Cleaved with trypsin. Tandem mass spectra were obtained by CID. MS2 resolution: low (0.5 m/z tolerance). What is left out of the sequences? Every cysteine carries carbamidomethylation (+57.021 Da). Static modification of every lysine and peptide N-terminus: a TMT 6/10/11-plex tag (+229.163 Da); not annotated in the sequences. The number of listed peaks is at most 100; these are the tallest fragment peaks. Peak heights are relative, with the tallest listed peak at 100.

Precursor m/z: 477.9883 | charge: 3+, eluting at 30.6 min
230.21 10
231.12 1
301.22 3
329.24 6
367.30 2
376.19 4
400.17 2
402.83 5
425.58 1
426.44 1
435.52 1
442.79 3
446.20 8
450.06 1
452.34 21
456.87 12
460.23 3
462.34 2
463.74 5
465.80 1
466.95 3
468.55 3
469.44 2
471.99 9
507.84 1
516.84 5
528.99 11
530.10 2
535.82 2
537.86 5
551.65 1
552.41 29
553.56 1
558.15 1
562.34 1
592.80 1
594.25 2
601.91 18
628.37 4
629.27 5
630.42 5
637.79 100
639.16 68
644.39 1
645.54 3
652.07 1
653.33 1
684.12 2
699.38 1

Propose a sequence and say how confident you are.
VAEVAKK 99%

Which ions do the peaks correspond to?
301.22 = a1; 329.24 = b1; 376.19 = y1; 400.17 = b2; 452.34 = y4²⁺; 471.99 = precursor-H2O³⁺; 516.84 = y5²⁺; 528.99 = b6²⁺; 552.41 = y6²⁺; 628.37 = b4

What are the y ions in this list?
y1, y4, y5 and y6.

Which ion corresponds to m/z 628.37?
m/z: 628.37 | Ion: b4 | Description: the first 4 residues (VAEV), charge 1+